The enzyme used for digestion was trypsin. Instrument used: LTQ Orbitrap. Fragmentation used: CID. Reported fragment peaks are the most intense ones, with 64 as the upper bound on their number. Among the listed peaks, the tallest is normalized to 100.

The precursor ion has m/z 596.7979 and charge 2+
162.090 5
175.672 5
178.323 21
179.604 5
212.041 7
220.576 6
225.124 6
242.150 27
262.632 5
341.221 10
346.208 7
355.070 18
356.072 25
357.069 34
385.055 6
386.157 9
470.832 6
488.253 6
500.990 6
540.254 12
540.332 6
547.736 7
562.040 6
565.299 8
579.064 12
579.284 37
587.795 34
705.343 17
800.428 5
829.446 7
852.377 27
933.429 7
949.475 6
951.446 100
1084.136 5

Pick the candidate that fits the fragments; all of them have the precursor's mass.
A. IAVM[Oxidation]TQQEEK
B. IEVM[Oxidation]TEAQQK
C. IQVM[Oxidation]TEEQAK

C fits best.

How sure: very high, 99%
Peak assignments: y(8) 951.446 | parent-H2O^2 587.795 | b(2) 242.150 | y(7) 852.377 | y(6) 705.343 | y(9)^2 540.254 | b(3) 341.221 | y(3) 346.208 | y(8)-H2O 933.429 | b(2)-NH3 225.124 | b(4) 488.253